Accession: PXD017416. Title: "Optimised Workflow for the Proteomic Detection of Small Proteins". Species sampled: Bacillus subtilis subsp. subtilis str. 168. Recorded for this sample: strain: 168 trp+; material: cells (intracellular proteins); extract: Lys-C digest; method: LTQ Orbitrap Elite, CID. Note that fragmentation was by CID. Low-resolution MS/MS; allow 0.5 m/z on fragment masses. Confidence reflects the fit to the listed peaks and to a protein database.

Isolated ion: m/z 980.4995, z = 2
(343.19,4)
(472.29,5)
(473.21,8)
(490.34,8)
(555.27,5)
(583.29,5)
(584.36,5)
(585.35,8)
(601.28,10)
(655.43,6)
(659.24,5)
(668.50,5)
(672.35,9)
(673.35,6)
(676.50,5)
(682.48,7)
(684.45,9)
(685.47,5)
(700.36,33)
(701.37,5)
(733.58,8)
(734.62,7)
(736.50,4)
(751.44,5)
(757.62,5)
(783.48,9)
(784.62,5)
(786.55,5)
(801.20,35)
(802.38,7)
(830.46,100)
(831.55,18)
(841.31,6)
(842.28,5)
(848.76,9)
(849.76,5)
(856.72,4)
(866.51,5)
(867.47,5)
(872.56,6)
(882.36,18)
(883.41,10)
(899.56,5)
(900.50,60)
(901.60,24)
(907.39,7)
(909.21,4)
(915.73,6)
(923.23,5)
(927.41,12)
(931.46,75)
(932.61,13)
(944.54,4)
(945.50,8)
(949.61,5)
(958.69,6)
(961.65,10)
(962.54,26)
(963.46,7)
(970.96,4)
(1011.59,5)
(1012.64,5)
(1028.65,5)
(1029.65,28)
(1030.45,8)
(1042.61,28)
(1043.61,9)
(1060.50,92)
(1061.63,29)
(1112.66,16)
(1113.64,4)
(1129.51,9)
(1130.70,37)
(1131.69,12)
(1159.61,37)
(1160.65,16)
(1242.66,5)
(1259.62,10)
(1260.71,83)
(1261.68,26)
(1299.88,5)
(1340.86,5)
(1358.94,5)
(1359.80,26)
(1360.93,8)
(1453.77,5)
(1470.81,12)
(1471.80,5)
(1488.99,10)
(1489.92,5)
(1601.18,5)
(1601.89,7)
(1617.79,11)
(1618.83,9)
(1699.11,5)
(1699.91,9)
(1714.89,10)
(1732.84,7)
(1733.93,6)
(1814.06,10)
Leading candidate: KVDEEVTVQ[+0.9840]TPGGEMLVK (98%)
PTMs: deamidation on Q9
Formula: C84H142N20O31S
Precursor mass error: -1.3 ppm
Intensity explained: 76%
Bond coverage: 15 of 17
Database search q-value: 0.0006
Protein: Transcription elongation factor GreA (greA, P80240)
Measured neutral mass: 1958.984 Da
Order not fixed by the main ion series: K1-V2, G13-E14
Identified fragments: 343.19 = b3, 473.21 = y4-NH3, 490.34 = y4, 583.29 = b5-H2O, 601.28 = b5, 672.35 = a6, 676.50 = y6, 682.48 = b6-H2O, 700.36 = b6, 701.37 = b6 iso1, 733.58 = y7, 783.48 = b7-H2O, 784.62 = b7-H2O iso1, 801.20 = b7 or b15²⁺, 830.46 = y8, 831.55 = y8 iso1, 872.56 = a8, 882.36 = b8-H2O, 900.50 = b8, 901.60 = b8 iso1, 931.46 = y9, 932.61 = y9 iso1, 1011.59 = b9-H2O, 1012.64 = b9-NH3, 1029.65 = b9, 1030.45 = b9 iso1, 1042.61 = y10-H2O, 1043.61 = y10-H2O iso1, 1060.50 = y10, 1061.63 = y10 iso1, 1112.66 = b10-H2O, 1130.70 = b10, 1131.69 = b10 iso1, 1159.61 = y11, 1160.65 = y11 iso1, 1242.66 = y12-H2O, 1260.71 = y12, 1261.68 = y12 iso1, 1359.80 = y13, 1360.93 = y13 iso1, 1453.77 = b14-NH3, 1470.81 = b14, 1488.99 = y14, 1489.92 = y14 iso1, 1601.89 = b15, 1617.79 = y15, 1618.83 = y15 iso1, 1714.89 = b16, 1732.84 = y16, 1733.93 = y16 iso1, 1814.06 = b17